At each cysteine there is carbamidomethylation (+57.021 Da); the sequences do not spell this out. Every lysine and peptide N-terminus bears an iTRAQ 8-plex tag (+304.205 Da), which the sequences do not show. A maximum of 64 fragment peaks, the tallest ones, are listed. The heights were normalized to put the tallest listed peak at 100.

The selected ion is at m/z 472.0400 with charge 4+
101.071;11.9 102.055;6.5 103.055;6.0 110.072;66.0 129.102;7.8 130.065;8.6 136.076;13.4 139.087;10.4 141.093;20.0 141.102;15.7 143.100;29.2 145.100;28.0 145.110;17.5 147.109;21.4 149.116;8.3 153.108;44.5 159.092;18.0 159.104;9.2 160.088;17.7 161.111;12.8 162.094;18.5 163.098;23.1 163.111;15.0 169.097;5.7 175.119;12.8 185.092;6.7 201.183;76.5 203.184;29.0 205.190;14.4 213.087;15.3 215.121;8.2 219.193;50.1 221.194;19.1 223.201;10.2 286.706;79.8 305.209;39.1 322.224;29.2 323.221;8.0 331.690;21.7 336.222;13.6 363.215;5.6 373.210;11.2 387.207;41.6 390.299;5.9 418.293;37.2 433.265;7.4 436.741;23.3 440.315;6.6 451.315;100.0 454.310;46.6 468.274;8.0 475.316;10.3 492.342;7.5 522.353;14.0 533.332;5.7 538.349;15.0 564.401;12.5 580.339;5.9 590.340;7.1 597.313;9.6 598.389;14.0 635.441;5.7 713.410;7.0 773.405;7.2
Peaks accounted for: 451.315 -> y1; 598.389 -> y2; 713.410 -> y3; 418.293 -> b1; 475.316 -> b2; 454.310 -> b3 2+; 538.349 -> b5 2+; 390.299 -> a1; 305.209 -> whole tag
Rank 1: IGKPAPDFK, 90%
Mods: only the fixed ones | Molecular formula: C67[13C]21H145N20[15N]3O21 | Calculated monoisotopic mass: 1884.1601 Da | Mass error: -15.5 ppm | Share of listed intensity explained: 21% | Bond coverage: 7 of 8 | Protein: Peroxiredoxin-2 (PRDX2, P32119) | Species: Homo sapiens | Precursor neutral mass: 1884.131 Da

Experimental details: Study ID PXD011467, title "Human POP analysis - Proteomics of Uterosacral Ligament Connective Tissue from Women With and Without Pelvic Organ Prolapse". The sample was prepared from Homo sapiens. Recorded for this sample: material: uterosacral ligament connective tissue. Enzyme: trypsin. The spectra were recorded on Q Exactive.